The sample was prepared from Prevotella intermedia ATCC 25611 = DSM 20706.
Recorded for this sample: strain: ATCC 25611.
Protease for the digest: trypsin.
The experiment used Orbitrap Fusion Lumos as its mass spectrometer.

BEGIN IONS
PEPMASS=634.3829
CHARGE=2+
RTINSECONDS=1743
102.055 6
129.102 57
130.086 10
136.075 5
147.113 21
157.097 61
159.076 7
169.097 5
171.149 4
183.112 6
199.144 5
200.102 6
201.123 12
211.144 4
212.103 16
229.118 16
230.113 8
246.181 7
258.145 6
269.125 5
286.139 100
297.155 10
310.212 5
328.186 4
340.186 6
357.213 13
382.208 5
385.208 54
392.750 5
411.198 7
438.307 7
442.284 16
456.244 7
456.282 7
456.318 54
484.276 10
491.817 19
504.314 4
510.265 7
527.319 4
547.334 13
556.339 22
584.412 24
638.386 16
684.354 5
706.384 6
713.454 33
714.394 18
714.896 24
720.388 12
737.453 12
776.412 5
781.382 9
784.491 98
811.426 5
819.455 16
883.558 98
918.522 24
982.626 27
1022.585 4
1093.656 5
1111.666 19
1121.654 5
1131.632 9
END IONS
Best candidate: GVEVVAQ[Deamidated]KPLVK
How sure: confident, 99%
Modified residues: deamidation on Q7; Chemical formula: C58H102N14O17; Theoretical neutral mass: 1266.7547 Da; Error: -2.8 ppm; Backbone bonds with an ion: 9 of 11; Residues whose order the peaks leave open: G1-V2, P9-L10
What each peak is: 102.055 immonium E | 129.102 a2 | 130.086 y1-NH3 | 147.113 y1 | 157.097 b2 | 171.149 int VV-CO | 199.144 int VV | 201.123 int VE-CO | 211.144 int PL | 229.118 int VE | 246.181 y2 | 258.145 a3 | 286.139 b3 | 310.212 int PLV | 328.186 int VEV | 357.213 a4 | 385.208 b4 | 392.750 y7²⁺ | 438.307 y4-H2O | 442.284 y8²⁺ | 456.282 a5 | 456.318 y4 | 484.276 b5 | 491.817 y9²⁺ | 547.334 y10-H2O²⁺ | 556.339 y10²⁺ | 584.412 y5 | 684.354 b7 | 713.454 y6 | 784.491 y7 | 883.558 y8 | 982.626 y9 | 1022.585 b10 | 1093.656 y10-H2O | 1111.666 y10 | 1121.654 b11